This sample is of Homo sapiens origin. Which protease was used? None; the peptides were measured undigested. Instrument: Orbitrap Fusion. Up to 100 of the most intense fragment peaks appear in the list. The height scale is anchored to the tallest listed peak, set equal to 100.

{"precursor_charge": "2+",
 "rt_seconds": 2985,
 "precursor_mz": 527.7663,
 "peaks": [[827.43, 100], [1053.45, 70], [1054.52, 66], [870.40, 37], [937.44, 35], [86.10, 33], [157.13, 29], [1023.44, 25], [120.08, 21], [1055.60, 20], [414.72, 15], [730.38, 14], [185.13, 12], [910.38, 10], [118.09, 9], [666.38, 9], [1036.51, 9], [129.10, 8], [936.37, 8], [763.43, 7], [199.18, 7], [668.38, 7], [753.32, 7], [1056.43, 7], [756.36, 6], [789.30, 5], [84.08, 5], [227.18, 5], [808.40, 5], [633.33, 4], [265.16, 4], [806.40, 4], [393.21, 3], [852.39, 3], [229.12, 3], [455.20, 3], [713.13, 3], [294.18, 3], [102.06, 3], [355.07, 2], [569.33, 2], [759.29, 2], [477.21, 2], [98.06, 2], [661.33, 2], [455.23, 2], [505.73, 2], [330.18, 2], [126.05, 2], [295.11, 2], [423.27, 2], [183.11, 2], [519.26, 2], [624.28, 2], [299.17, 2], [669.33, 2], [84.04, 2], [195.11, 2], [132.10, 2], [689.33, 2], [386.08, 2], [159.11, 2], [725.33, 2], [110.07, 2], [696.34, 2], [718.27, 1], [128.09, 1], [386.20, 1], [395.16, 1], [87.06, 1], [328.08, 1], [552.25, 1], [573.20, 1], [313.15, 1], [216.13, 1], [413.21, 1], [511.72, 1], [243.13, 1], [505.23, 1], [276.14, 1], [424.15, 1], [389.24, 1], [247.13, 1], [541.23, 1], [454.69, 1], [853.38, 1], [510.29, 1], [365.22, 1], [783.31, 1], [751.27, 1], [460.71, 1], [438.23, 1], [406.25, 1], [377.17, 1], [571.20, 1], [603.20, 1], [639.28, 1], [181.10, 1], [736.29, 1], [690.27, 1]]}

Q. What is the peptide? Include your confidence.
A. AINSKM(ox)FEV [very high, 99%]

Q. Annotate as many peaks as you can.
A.
1054.52 precursor
870.40 y7
937.44 b8
86.10 immonium L/I
157.13 a2
120.08 immonium F
185.13 b2
118.09 y1
756.36 y6
84.08 immonium K-NH3
808.40 b7
806.40 y7-CH4SO
852.39 y7-H2O
229.12 y2-H2O
102.06 immonium E
477.21 NSKM(ox) internal
661.33 b6
330.18 NSK internal
299.17 b3
669.33 y5
84.04 immonium E-H2O
386.20 b4
87.06 immonium N
552.25 KM(ox)FE internal
424.15 M(ox)FE internal
247.13 y2
541.23 y4
853.38 y7-NH3
460.71 b8-NH3++

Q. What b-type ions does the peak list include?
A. b2, b3, b4, b6, b7 and b8.

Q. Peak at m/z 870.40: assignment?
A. Identity of m/z 870.40: y7 - the last 7 residues (NSKMFEV), charge 1+.

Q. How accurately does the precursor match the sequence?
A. theoretical_mz=527.7655; error=+1.5 ppm.